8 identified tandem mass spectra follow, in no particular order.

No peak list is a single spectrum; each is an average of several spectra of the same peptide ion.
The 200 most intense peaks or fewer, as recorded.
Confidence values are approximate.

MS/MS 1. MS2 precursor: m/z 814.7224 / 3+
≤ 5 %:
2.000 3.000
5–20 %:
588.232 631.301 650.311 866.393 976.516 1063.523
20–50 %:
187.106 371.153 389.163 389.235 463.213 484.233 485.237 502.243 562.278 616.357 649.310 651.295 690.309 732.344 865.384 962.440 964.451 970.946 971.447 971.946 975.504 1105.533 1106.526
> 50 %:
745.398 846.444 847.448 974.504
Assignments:
y3 +ELK 389.235
y5 +NL 616.357
y6 +E 745.398
y7 +T 846.444
y8 +Q 974.504
y9 +M 1105.533
y11^2 +NC(+57.02) 690.309
y16^2 970.946
b4 389.163
b5 +L 502.243
b6 +F 649.310
b8 +TD 865.384
b9 +V 964.451
b10 +V 1063.523
y16-17^2 962.440
b4-18 371.153
b5-18 484.233
b6-18 631.301
b7-18 732.344
a2 187.106
internal FTDV 463.213
b5-18 iso1 485.237
b6 iso1 650.311
y7 iso1 847.448
b8 iso1 866.393
y16^2 iso1 971.447
y16^2 iso2 971.946
y8 iso1 975.504
y8 iso2 976.516
y9 iso1 1106.526
Suggested sequence: DVSSLFTDVVNC(+57.02)MQTENLELK
Match confidence: very strong, 99%
Matched intensity: 94%
Bonds covered: 12 of 20

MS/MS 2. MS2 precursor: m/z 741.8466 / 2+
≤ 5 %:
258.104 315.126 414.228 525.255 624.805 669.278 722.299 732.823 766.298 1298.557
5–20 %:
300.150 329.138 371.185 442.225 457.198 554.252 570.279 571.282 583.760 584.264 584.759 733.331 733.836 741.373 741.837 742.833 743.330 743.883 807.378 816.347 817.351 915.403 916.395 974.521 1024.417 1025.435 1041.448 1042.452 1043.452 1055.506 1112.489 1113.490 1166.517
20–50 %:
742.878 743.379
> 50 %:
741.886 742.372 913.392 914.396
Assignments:
y4 554.252
y5 +D 669.278
y6 +F 816.347
y7 +P 913.392
y7^2 457.198
y8 +Q 1041.448
y9 +A 1112.489
y11 +DA 1298.557
b3 +ALD 300.150
b4 +A 371.185
b5 +A 442.225
b6 +Q 570.279
y8-17 1024.417
y10-17 1166.517
y10-17^2 583.760
a5 414.228
precursor-18^2 732.823
precursor-17^2 733.331
precursor^2 741.837
internal DAA 258.104
b6 iso1 571.282
y10-17^2 iso1 584.264
y10-17^2 iso2 584.759
precursor-17^2 iso1 733.836
y6 iso1 817.351
y7 iso1 914.396
y7 iso2 915.403
y7 iso3 916.395
y8-17 iso1 1025.435
y8 iso1 1042.452
y8 iso2 1043.452
y9 iso1 1113.490
Suggested sequence: ALDAAQPFDYESR
Match confidence: very strong, 99%
Matched intensity: 58%
Bonds covered: 8 of 12

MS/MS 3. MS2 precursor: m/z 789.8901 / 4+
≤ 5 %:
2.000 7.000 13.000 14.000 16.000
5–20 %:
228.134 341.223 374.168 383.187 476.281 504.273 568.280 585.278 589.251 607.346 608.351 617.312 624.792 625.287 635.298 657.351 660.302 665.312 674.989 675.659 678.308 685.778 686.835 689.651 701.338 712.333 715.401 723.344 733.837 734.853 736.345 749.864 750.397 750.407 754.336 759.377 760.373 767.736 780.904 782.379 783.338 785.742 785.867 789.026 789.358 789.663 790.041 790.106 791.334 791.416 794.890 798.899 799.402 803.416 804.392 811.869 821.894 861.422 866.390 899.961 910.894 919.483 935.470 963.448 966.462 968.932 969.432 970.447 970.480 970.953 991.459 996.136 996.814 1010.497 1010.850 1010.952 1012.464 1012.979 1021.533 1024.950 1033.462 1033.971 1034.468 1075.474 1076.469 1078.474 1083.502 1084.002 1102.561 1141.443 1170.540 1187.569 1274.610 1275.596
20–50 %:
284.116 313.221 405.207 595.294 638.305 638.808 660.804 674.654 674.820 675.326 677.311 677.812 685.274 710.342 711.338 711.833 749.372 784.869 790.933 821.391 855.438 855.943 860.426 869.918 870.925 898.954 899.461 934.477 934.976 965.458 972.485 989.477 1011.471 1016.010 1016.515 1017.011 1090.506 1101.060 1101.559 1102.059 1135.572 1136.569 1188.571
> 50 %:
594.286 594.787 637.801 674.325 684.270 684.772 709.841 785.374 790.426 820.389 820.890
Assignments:
y7 803.416
y8 +G 860.426
y9 +E 989.477
y10 +T 1090.506
y11 +P 1187.569
y11^2 594.286
y12 +S 1274.610
y12^2 637.801
y14^2 +FF 784.869
y15^2 +A 820.389
y16^2 +V 869.918
y19^2 +PDA 1011.471
y25^2 1275.596
y29^3 996.136
b6 607.346
b10 919.483
b12 +TD 1135.572
b12^2 568.280
b14^2 +PD 674.325
b15^2 +A 709.841
b16^2 +V 759.377
b17^2 +A 794.890
y11-17 1170.540
y11-18^2 585.278
y15-17^2 811.869
b14-18^2 665.312
precursor-18^4 785.374
internal PDA 284.116
internal PDAV 383.187
y11^2 iso1 594.787
y11^2 iso2 595.294
y12^2 iso1 638.305
y12^2 iso2 638.808
b14^2 iso1 674.820
b14^2 iso2 675.326
b15^2 iso1 710.342
y15^2 iso1 820.890
y15^2 iso2 821.391
y15^2 iso3 821.894
y8 iso1 861.422
b12 iso1 1136.569
Suggested sequence: AVVSLHPAGSTDPDAVAFFSPTEGGSYLHAR
Match confidence: strong, 90%
Matched intensity: 38%
Bonds covered: 14 of 30

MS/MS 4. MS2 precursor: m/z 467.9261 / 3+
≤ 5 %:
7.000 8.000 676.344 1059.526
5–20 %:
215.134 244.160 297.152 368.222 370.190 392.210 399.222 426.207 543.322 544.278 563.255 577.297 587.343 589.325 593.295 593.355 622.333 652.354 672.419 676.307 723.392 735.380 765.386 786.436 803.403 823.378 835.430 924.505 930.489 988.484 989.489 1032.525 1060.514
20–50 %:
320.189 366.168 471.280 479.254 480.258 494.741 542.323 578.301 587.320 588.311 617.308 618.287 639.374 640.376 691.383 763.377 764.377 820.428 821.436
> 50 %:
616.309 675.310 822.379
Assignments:
y2 +PK 244.160
y5 +GAV 471.280
y6 +A 542.323
y7 +P 639.374
y7^2 320.189
y8 +F 786.436
y11^2 +HIH 587.320
b3 +DIH 366.168
b4 +I 479.254
b5 +H 616.309
b6 +F 763.377
b9 +PAG 988.484
b9^2 494.741
b10 +A 1059.526
y7-17 622.333
a5 588.311
a6 735.380
internal PAGA 297.152
y6 iso1 543.322
b5 iso1 617.308
y7 iso1 640.376
b6 iso1 764.377
b6 iso2 765.386
b9 iso1 989.489
Suggested sequence: DIHIHFPAGAVPK
Match confidence: very strong, 99%
Matched intensity: 46%
Bonds covered: 10 of 12

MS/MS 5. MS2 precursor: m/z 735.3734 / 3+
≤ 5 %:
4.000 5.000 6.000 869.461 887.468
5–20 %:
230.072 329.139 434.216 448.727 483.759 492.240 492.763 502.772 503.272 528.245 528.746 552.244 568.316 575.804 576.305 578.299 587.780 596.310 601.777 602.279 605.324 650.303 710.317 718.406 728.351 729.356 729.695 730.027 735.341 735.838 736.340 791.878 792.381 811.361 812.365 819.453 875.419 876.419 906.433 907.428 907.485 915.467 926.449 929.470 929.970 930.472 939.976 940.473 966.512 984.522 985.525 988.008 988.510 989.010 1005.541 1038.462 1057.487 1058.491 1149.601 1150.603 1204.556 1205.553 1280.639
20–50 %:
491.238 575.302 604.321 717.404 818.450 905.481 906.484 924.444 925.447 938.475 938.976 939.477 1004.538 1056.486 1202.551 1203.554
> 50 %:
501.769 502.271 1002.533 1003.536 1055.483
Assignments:
y4 434.216
y5 +G 491.238
y6 +L 604.321
y7 +L 717.404
y8 +T 818.450
y9 +S 905.481
y10 +P 1002.533
y10^2 501.769
y11 +F 1149.601
y11^2 575.302
y12 +M 1280.639
y17^2 938.475
y18^2 +V 988.008
b2 +DN 230.072
b3 +V 329.139
b6 +PFH 710.317
b7 +T 811.361
b8 +I 924.444
b9 +M 1055.483
b9^2 528.245
b10 +F 1202.551
b10^2 601.777
b11^2 +P 650.303
y9-18 887.468
y10-18 984.522
y10-18^2 492.763
y17-18^2 929.470
b8-18 906.433
b9-17 1038.462
b14-18^2 791.878
internal PFHTI 596.310
y5 iso1 492.240
y10^2 iso1 502.271
y10^2 iso2 502.772
y10^2 iso3 503.272
b9^2 iso1 528.746
y11^2 iso1 575.804
y11^2 iso2 576.305
b10^2 iso1 602.279
y6 iso1 605.324
y7 iso1 718.406
b14-18^2 iso1 792.381
b7 iso1 812.365
y8 iso1 819.453
y9 iso1 906.484
b8-18 iso1 907.428
y9 iso2 907.485
b8 iso1 925.447
b8 iso2 926.449
y17-18^2 iso1 929.970
y17-18^2 iso2 930.472
y17^2 iso1 938.976
y17^2 iso2 939.477
y17^2 iso3 939.976
y10-18 iso1 985.525
y18^2 iso1 988.510
y18^2 iso2 989.010
y10 iso1 1003.536
y10 iso2 1004.538
y10 iso3 1005.541
b9 iso1 1056.486
b9 iso2 1057.487
b9 iso3 1058.491
y11 iso1 1150.603
b10 iso1 1203.554
b10 iso2 1204.556
b10 iso3 1205.553
Suggested sequence: DNVPFHTIMFPSTLLGTGEK
Match confidence: very strong, 99%
Matched intensity: 90%
Bonds covered: 13 of 19

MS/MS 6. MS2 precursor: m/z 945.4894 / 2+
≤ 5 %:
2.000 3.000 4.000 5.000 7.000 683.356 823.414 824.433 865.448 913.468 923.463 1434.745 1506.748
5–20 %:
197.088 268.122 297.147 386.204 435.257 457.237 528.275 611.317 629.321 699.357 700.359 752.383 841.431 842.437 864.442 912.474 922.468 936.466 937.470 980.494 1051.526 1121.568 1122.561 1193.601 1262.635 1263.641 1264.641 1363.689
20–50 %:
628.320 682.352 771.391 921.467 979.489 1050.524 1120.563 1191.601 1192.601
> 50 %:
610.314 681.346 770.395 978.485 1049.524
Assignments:
y3 +FIR 435.257
y7 864.442
y8 +G 921.467
y9 +G 978.485
y10 +A 1049.524
y11 +A 1120.563
y12 +A 1191.601
y13 +A 1262.635
y14 +T 1363.689
y15 +A 1434.745
b7 628.320
b8 +A 699.357
b9 +A 770.395
b10 +A 841.431
b11 +A 912.474
b2-18 197.088
b3-18 268.122
b7-18 610.314
b8-18 681.346
b9-18 752.383
b10-18 823.414
precursor-18^2 936.466
b7-18 iso1 611.317
b7 iso1 629.321
b8-18 iso1 682.352
b8-18 iso2 683.356
b8 iso1 700.359
b9 iso1 771.391
b10 iso1 842.437
y7 iso1 865.448
b11 iso1 913.468
y8 iso1 922.468
y8 iso2 923.463
y9 iso1 979.489
y9 iso2 980.494
y10 iso1 1050.524
y10 iso2 1051.526
y11 iso1 1121.568
y11 iso2 1122.561
y12 iso1 1192.601
y12 iso2 1193.601
y13 iso1 1263.641
y13 iso2 1264.641
Suggested sequence: (+42.01)-ATAVAATAAAAGGSNVEFIR
Match confidence: very strong, 99%
Matched intensity: 94%
Bonds covered: 10 of 19

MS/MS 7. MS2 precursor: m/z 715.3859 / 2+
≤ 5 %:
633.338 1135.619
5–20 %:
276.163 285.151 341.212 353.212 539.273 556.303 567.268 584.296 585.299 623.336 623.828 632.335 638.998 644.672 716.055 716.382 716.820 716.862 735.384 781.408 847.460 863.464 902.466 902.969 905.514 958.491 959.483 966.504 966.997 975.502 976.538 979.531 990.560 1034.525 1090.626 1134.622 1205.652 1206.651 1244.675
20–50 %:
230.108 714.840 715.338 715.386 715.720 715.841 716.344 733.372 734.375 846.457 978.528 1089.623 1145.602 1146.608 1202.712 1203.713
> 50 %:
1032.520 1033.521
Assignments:
y2 +TR 276.163
y5 +QID 632.335
y6 +T 733.372
y7 +I 846.457
y8 +E 975.502
y9 +G 1032.520
y10 +L 1145.602
y11 +V 1244.675
b3 +ANV 285.151
b6 +LGE 584.296
b6-17 567.268
b8-17 781.408
a6 556.303
precursor^2 715.386
internal TQ 230.108
b6 iso1 585.299
y5 iso1 633.338
y6 iso1 734.375
y6 iso2 735.384
y7 iso1 847.460
y9 iso1 1033.521
y9 iso2 1034.525
y10 iso1 1146.608
Suggested sequence: ANVLGEITQIDTR
Match confidence: very strong, 99%
Matched intensity: 51%
Bonds covered: 8 of 12

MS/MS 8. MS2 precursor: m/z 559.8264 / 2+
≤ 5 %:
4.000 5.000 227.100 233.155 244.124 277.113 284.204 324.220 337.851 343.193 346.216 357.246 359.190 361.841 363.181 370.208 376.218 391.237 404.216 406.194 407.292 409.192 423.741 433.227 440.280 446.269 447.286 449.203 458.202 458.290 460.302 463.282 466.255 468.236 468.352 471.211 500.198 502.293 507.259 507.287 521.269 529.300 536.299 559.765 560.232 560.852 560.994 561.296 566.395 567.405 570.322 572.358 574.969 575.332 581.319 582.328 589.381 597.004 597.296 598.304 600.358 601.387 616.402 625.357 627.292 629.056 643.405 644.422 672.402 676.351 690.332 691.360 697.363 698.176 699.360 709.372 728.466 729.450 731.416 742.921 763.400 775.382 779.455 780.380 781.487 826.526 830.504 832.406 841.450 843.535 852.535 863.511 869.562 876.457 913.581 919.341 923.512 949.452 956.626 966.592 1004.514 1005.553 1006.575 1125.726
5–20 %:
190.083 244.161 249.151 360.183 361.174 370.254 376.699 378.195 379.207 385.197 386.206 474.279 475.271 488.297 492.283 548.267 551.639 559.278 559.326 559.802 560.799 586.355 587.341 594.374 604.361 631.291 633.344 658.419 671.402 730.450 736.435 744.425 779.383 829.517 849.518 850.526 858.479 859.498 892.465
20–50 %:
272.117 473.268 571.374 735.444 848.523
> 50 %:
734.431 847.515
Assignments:
y2 +PK 244.161
y3 +I 357.246
y4 +T 458.290
y5 +L 571.374
y6 +Y 734.431
y7 +L 847.515
y9^2 +GV 502.293
b3 +DGV 272.117
b4 +L 385.197
b5 +Y 548.267
y4-18 440.280
y7-18 829.517
y7-17 830.504
a3 244.124
internal YLT-18 360.183
internal VLY 376.218
internal YLT 378.195
y6 iso1 735.444
y6 iso2 736.435
y7 iso1 848.523
y7 iso2 849.518
y7 iso3 850.526
Suggested sequence: DGVLYLTIPK
Match confidence: very strong, 99%
Matched intensity: 42%
Bonds covered: 7 of 9

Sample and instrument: The biological material was derived from Zea mays. Ions fragmented via CID.